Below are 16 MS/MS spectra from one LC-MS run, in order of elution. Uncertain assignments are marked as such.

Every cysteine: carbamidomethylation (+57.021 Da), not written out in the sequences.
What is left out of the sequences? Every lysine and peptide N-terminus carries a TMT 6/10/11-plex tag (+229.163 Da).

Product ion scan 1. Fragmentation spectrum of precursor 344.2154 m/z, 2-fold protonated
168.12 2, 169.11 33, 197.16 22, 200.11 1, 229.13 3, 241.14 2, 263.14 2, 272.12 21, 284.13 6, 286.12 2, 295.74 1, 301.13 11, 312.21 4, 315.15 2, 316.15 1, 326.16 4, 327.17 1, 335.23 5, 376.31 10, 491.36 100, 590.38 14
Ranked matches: no peptide assigned

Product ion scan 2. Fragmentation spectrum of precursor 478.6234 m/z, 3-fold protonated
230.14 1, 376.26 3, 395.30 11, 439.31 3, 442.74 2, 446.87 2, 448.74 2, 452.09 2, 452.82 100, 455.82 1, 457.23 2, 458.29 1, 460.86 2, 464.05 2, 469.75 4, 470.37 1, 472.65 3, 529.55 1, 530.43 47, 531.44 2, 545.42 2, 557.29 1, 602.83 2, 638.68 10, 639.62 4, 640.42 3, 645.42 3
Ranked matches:
#1 SKDDPGK (prob. 0.55)
Annotated peaks: 452.82 = b4^2+, 530.43 = y3, 395.30 = b3^2+, 376.26 = y1, 645.42 = y4, 531.44 = y3 isotope

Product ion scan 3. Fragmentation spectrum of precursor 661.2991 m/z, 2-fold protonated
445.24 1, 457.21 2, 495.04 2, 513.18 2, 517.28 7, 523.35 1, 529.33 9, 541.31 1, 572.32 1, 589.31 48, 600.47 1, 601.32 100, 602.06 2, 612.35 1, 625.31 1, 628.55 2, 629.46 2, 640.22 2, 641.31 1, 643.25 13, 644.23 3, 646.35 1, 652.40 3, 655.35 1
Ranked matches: no reliable match

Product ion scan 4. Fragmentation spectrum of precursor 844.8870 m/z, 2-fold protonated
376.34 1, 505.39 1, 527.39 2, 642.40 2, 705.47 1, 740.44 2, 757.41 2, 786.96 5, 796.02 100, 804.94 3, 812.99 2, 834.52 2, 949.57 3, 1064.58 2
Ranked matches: no confident match

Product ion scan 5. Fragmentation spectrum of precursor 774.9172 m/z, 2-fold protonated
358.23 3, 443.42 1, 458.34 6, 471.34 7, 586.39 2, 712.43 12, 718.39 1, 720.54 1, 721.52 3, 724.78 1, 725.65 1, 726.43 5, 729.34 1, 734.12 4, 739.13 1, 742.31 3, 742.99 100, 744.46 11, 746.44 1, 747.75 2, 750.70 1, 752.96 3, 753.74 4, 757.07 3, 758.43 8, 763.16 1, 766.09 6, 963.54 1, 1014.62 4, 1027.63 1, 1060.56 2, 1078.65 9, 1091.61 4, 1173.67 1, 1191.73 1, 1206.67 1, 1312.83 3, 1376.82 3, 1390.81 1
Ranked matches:
#1 IDQENNETK (prob. 0.80)
Annotated peaks: 766.09 = p-H2O^2+, 458.34 = b2, 1091.61 = y7, 358.23 = y1-H2O

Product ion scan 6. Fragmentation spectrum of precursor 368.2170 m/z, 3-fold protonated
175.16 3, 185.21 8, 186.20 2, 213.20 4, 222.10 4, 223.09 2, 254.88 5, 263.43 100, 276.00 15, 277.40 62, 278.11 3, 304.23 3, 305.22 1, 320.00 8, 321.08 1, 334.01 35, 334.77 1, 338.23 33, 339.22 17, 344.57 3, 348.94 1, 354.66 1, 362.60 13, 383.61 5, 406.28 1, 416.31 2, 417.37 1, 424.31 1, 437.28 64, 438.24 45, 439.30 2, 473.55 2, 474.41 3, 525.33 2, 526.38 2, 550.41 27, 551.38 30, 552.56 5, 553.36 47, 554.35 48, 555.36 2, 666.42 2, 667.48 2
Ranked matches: unknown

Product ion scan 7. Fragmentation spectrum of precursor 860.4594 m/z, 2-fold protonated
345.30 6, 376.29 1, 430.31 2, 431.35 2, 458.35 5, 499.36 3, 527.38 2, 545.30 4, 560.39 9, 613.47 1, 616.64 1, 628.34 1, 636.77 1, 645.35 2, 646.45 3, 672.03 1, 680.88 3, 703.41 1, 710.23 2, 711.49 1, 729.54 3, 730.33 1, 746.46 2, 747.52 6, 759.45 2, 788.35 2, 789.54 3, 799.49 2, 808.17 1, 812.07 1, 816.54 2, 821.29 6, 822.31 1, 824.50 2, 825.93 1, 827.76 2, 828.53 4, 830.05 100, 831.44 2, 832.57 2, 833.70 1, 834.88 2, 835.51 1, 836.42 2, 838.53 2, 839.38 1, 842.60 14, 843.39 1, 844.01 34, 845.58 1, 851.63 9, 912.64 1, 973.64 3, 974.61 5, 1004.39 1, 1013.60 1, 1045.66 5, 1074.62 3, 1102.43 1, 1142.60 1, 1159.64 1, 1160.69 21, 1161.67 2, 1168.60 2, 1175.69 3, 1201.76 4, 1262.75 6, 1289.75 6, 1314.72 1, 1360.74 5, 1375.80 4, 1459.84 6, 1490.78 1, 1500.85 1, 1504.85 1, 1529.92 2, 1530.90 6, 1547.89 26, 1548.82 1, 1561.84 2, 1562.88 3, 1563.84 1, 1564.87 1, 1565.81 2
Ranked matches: not identified

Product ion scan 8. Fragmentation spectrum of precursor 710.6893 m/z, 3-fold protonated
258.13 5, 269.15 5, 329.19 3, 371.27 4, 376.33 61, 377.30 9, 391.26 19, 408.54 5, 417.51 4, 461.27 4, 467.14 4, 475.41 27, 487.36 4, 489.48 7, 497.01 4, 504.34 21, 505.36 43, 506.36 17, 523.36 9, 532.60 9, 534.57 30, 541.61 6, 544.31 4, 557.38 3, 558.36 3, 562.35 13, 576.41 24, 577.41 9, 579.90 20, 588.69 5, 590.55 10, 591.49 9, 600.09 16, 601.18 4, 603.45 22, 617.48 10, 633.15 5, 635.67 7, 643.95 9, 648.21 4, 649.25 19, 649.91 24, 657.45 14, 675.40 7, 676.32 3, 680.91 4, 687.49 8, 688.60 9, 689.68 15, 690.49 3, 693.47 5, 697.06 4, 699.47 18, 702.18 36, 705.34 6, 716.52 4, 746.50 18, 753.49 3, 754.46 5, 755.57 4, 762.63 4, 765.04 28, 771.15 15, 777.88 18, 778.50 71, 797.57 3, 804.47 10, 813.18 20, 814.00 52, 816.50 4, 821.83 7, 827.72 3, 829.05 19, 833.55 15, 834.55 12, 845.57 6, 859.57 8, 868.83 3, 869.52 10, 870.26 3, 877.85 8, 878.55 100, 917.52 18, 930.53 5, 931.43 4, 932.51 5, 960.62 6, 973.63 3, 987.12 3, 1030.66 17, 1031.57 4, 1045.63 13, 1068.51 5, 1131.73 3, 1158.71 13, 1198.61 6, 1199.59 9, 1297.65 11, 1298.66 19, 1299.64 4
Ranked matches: no reliable match

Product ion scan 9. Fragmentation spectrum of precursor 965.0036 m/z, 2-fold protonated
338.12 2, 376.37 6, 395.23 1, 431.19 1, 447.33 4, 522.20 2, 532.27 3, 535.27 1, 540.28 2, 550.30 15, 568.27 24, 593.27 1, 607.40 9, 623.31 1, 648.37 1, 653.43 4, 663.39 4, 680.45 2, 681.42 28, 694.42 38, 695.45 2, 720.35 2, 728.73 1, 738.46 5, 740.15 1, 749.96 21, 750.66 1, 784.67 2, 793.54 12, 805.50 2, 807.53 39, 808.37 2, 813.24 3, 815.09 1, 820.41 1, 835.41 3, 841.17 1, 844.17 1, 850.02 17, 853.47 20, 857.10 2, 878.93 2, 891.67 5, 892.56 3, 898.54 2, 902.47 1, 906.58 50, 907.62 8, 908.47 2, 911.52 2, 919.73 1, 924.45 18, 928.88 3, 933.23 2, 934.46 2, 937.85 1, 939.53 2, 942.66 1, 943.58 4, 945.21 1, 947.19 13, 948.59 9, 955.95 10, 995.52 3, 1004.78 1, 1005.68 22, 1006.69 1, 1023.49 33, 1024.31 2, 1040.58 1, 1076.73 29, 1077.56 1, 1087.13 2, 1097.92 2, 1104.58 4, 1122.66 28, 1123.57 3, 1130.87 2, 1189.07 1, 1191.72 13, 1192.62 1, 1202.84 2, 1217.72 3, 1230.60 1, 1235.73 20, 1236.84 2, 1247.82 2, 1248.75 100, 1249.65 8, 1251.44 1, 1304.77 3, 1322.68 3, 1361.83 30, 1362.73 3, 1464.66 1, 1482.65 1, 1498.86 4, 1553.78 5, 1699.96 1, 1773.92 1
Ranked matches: none found

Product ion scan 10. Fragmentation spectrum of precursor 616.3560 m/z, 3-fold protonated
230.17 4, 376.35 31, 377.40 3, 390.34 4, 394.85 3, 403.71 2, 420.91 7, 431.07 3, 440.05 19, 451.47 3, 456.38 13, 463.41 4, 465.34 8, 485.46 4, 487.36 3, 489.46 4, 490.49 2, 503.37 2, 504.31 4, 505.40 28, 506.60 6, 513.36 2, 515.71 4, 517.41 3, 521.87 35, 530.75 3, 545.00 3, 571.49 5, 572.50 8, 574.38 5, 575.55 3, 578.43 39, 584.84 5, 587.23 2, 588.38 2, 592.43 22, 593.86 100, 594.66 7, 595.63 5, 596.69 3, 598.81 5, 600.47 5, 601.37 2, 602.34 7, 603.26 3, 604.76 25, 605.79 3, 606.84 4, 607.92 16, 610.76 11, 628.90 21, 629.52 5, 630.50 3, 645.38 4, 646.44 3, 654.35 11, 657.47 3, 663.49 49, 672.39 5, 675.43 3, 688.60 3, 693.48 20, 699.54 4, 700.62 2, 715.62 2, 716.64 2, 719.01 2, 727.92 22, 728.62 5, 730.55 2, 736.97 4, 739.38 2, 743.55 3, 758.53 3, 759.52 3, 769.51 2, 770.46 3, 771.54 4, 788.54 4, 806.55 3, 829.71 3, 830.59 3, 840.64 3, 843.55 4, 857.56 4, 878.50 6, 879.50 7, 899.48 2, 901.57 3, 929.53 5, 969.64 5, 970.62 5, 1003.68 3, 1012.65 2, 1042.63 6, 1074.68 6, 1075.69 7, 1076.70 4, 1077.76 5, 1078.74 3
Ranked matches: not identified

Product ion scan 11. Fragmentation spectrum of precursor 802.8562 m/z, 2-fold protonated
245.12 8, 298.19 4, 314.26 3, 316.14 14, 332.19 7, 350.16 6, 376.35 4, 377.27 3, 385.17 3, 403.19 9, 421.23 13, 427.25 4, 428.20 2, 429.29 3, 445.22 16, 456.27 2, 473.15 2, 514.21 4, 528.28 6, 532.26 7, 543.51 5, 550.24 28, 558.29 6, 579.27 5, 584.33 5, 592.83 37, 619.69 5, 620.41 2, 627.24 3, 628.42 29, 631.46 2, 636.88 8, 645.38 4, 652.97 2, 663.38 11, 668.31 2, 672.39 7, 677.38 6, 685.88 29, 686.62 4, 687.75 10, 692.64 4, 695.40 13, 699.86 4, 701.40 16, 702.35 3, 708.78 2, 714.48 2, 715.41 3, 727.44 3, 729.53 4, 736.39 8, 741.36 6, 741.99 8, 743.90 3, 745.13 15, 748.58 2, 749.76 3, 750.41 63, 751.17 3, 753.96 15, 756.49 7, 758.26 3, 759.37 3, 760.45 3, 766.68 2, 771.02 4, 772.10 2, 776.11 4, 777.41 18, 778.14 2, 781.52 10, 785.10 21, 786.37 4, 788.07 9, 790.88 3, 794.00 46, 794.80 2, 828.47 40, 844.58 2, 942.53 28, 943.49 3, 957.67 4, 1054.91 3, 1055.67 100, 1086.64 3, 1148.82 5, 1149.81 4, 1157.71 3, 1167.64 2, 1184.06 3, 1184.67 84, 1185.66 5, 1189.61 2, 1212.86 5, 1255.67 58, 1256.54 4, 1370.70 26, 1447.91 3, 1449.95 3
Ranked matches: unidentified

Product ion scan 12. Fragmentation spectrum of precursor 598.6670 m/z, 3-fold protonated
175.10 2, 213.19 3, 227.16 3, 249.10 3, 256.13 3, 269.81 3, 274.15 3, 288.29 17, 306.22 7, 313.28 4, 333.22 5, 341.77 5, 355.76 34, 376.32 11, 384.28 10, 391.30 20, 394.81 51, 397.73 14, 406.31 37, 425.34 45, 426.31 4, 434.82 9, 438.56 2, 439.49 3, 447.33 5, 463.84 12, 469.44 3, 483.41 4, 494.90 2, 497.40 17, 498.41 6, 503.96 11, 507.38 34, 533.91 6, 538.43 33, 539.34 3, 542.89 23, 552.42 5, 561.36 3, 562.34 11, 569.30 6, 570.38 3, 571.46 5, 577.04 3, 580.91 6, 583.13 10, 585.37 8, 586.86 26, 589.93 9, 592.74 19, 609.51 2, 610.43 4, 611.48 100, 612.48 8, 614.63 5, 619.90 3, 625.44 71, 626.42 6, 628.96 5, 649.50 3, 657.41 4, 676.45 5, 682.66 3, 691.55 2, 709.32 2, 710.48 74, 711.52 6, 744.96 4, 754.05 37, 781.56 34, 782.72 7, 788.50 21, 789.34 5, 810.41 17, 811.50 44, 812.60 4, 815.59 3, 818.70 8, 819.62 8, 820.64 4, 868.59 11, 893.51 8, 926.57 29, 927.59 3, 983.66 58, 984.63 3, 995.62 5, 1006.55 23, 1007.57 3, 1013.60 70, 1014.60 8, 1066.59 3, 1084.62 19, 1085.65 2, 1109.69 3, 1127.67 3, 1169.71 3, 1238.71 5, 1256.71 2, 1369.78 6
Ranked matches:
#1 PGINVASDWSIHLR (prob. 0.90)
Annotated peaks: 611.48 = b4, 710.48 = b5, 625.44 = y5, 1013.60 = y8, 983.66 = b8, 425.34 = y3, 811.50 = y6, 406.31 = y6^2+, 754.05 = b12^2+, 355.76 = b5^2+, 781.56 = b6, 507.38 = y8^2+, 538.43 = y4, 926.57 = y7, 542.89 = y9^2+, 391.30 = b6^2+, 1084.62 = y9, 810.41 = b13^2+, 288.29 = y2, 497.40 = b3, 463.84 = y7^2+, 868.59 = b7, 384.28 = b2, 434.82 = b7^2+, 585.37 = b9^2+, 1014.60 = y8 isotope, 612.48 = b4 isotope, 782.72 = b6 isotope, 498.41 = b3 isotope, 1369.78 = b11, 626.42 = y5 isotope, 711.52 = b5 isotope, 628.96 = b10^2+, 995.62 = y8-H2O, 1238.71 = b10-H2O, 426.31 = y3 isotope, 812.60 = y6 isotope, 313.28 = y5^2+, 984.63 = b8 isotope, 1066.59 = y9-H2O, 213.19 = y3^2+, 539.34 = y4 isotope, 1169.71 = b9, 927.59 = y7 isotope, 469.44 = a3, 649.50 = y11^2+, 1085.65 = y9 isotope, 1256.71 = b10, 175.10 = y1

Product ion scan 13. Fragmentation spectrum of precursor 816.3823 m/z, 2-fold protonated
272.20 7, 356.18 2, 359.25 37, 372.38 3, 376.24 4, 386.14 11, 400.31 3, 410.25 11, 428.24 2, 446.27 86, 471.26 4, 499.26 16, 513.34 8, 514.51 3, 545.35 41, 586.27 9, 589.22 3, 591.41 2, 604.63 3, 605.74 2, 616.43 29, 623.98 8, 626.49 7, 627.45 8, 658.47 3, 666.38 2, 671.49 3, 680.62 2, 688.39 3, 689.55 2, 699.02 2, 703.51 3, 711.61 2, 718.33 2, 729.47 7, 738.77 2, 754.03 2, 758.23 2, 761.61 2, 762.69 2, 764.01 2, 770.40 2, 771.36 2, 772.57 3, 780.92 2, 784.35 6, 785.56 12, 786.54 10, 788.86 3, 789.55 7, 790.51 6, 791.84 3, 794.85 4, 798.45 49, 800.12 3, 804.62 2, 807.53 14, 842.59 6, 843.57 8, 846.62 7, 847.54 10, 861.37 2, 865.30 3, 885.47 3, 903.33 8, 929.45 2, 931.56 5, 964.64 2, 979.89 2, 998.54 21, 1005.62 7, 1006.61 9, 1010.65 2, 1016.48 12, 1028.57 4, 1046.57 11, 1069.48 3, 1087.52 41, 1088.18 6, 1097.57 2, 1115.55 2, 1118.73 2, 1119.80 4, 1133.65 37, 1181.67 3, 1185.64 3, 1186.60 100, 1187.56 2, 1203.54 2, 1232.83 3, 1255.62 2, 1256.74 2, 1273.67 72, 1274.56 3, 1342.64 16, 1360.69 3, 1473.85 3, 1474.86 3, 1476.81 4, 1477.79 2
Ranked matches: no reliable match

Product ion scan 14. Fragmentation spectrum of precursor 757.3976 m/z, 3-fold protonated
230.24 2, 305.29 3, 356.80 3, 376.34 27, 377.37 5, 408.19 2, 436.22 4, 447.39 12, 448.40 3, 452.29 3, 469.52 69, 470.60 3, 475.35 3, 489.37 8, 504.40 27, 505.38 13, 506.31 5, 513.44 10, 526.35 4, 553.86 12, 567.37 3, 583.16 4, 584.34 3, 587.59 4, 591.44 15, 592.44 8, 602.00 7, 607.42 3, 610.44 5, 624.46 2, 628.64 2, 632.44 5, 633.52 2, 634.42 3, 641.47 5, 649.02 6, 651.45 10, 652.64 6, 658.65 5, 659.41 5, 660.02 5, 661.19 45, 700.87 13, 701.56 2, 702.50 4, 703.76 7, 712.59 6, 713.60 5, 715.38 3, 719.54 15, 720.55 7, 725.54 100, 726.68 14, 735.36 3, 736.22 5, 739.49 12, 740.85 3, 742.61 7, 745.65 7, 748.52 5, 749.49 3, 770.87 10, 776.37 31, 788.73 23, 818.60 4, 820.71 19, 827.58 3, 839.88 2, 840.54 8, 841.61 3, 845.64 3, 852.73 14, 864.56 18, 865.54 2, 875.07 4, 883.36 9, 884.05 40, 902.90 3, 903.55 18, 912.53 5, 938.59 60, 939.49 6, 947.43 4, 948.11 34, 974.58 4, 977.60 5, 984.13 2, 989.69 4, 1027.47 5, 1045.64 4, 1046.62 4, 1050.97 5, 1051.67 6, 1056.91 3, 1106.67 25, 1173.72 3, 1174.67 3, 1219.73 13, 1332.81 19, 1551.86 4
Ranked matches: no confident match

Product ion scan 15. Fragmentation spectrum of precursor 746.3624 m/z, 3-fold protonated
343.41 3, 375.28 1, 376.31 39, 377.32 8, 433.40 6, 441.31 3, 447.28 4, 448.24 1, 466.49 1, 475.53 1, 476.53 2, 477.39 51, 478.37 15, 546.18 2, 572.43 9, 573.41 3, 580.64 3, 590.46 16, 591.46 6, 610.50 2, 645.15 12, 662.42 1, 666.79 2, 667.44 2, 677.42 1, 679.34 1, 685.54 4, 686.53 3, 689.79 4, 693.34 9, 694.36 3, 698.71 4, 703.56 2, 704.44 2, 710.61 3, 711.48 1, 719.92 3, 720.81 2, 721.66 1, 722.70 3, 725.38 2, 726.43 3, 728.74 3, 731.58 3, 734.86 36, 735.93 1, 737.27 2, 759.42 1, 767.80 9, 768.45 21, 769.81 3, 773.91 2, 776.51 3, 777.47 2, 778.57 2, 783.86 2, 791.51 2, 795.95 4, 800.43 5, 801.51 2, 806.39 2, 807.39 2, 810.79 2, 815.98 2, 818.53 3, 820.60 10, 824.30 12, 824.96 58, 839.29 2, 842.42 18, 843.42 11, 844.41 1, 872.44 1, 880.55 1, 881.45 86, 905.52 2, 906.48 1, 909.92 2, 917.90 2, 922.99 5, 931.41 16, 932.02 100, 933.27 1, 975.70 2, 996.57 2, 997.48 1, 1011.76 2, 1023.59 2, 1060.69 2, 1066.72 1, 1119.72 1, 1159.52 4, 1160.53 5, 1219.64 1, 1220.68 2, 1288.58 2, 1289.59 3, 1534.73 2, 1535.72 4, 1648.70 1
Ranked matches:
#1 CECYPGYEMDLLTK (prob. 0.99)
Annotated peaks: 477.39 = y2, 376.31 = y1, 842.42 = b4, 931.41 = b13^2+, 590.46 = y3, 478.37 = y2 isotope, 645.15 = b8^2+, 824.30 = b11^2+ or b4-H2O, 843.42 = b4 isotope, 572.43 = y3-H2O, 767.80 = b10^2+, 377.32 = y1 isotope, 591.46 = y3 isotope, 1159.52 = b7, 685.54 = y4-H2O, 698.71 = y10^2+, 710.61 = b9^2+, 818.53 = y5, 1288.58 = b8, 703.56 = y4, 996.57 = b6, 1060.69 = y7-H2O, 997.48 = b6 isotope

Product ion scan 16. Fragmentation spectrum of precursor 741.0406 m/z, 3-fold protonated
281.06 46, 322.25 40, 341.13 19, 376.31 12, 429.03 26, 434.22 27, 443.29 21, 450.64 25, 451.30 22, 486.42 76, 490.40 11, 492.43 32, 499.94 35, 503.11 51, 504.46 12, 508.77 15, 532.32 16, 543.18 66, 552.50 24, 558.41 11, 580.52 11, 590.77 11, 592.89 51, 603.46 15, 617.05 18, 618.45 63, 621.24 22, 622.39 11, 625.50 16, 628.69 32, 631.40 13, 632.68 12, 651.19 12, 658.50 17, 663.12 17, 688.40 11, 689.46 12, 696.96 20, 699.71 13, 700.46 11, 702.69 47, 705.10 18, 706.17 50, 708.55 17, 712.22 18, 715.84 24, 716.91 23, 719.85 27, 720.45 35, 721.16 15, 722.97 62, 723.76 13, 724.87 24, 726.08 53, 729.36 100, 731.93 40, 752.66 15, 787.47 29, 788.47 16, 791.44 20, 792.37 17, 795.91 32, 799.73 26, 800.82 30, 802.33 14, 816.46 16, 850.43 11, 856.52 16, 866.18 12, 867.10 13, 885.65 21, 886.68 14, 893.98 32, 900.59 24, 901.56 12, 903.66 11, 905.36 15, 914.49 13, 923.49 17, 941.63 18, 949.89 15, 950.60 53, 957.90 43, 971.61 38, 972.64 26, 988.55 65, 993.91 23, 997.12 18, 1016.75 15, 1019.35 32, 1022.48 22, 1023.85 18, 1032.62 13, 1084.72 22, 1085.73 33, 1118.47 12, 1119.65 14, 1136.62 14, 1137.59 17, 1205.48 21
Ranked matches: no reliable match

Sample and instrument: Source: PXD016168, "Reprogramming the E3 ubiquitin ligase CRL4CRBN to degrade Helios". Sample from Homo sapiens. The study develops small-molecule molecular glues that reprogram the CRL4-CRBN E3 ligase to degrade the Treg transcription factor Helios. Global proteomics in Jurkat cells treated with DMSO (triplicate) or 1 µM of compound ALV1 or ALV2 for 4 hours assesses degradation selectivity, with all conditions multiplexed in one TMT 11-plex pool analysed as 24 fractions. Experimental condition: run type: fraction series; strain: Jurkat; material: cells; health: T-cell acute lymphoblastic leukemia cell line; time: 4 hours; tmt channels: vehicle (DMSO) x3, ALV1 1 µM, ALV2 1 µM; fraction: 14. Cleavage enzyme: trypsin. Instrument = Orbitrap Fusion Lumos; fragmentation = CID. Fragment m/z values are accurate only to about 0.5.